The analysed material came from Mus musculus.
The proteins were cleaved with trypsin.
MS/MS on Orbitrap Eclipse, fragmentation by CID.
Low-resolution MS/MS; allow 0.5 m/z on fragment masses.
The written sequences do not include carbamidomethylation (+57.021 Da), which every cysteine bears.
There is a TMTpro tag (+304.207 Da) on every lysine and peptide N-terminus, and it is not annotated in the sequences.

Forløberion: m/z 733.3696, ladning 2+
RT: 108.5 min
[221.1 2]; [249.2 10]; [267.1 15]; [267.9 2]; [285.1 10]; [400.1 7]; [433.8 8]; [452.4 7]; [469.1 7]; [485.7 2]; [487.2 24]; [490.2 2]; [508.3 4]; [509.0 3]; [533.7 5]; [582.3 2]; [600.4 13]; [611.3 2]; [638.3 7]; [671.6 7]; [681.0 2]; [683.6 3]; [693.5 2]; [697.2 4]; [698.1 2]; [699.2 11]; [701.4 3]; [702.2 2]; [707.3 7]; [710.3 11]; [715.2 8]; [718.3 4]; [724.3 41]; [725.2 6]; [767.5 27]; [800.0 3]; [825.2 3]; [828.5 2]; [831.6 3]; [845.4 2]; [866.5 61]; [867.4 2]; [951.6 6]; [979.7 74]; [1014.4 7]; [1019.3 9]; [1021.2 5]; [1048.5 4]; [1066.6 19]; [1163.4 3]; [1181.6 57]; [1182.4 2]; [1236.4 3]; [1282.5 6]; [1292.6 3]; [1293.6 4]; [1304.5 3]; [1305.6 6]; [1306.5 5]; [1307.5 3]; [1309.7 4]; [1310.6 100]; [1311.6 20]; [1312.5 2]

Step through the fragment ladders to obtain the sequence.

With m/z 733.3696 and charge 2+, the precursor has a neutral mass of 1464.725 Da.

Reading from the C-terminal end, the y series starts at water plus a proton (19.018):
y2 285.1: +266.1 = tentatively E + H, order unknown
y3 400.1: +115.0 = D
y4 487.2: +87.1 = S
y5 600.4: +113.2 = L/I
y6 699.2: +98.8 = V
y8 1014.4: +315.2 = tentatively E + W, order unknown
Taking the last y ion from MH+ leaves 451.3 = F with the terminal +304.21

From a start of one proton (1.007), the b ions read from the N-terminal end:
b1 452.4: +451.4 = F with the terminal +304.21
b2 638.3: +185.9 = W
b3 767.5: +129.2 = E
b4 866.5: +99.0 = V
b5 979.7: +113.2 = L/I
b6 1066.6: +86.9 = S
b7 1181.6: +115.0 = D
b8 1310.6: +129.0 = E
Last b -> MH+ - H2O (whole peptide): 137.1 = H

The spectrum is assigned to FWEVISDEH, calculated mass 1464.721 Da. The masses do not tell L from I, so that choice is not read from the ladders.

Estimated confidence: high, 99%
Labelled peaks: y2-H2O at 267.1; y2 at 285.1; y3 at 400.1; b1 at 452.4; y4-H2O at 469.1; y4 at 487.2; y5-H2O at 582.3; y5 at 600.4; b2 at 638.3; y6 at 699.2; p-H2O^2 at 724.3; b3 at 767.5; b4 at 866.5; b4+i at 867.4; a5 at 951.6; b5 at 979.7; y8 at 1014.4; b6-H2O at 1048.5; b6 at 1066.6; b7 at 1181.6; b7+i at 1182.4; b8-H2O at 1292.6; b8 at 1310.6; b8+i at 1311.6